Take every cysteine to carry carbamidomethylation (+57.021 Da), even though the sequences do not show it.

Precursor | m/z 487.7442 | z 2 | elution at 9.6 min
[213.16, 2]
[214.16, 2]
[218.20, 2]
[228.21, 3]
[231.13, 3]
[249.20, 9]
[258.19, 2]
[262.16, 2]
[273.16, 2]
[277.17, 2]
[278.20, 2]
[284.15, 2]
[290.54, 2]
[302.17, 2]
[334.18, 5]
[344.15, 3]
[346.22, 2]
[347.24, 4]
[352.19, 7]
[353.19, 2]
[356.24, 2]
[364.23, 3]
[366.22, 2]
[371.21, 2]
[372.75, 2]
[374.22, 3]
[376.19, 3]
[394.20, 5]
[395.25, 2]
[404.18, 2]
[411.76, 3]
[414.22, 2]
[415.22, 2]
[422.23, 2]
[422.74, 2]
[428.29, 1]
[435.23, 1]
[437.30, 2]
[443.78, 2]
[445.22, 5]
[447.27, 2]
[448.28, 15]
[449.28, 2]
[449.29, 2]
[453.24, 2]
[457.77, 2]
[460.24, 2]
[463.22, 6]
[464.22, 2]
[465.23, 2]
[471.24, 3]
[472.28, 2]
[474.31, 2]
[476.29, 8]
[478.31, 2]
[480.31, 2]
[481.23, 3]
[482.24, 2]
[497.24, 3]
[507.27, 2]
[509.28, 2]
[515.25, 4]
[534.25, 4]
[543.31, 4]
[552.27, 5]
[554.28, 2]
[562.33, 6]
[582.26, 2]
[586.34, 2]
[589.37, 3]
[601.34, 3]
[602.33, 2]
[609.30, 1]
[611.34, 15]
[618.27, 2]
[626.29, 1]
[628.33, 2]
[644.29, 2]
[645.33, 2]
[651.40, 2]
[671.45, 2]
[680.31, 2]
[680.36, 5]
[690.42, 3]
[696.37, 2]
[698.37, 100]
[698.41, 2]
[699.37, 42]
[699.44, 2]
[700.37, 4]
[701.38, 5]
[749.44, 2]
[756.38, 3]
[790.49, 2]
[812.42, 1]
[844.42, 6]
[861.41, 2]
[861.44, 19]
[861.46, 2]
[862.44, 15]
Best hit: LYSYTEAK - 0.99
Molecular formula: C45H67N9O15
Theoretical neutral mass: 973.4757 Da
Cleavages seen: 5 of 7
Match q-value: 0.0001
Protein match: Diphosphoinositol polyphosphate phosphohydrolase DDP1 (DDP1, Q99321)
Position in protein: 156-163
Observed mass: 973.474 Da
Stretches of unproven order: E6-K8
Assigned peaks: {"698.37": "y6", "861.44": "y7", "611.34": "y5", "448.28": "y4", "249.20": "a2", "844.42": "y7-NH3", "680.36": "y6-H2O", "347.24": "y3", "364.23": "b3", "346.22": "b3-H2O", "449.28": "y4 isotope"}

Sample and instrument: The biological source of the sample is Saccharomyces cerevisiae. Sample details: strain: BY4741; material: isolated vacuoles; genotype: vps35 deletion; time: stationary phase. Enzyme: trypsin. Expect fragment mass errors of up to 0.5 m/z.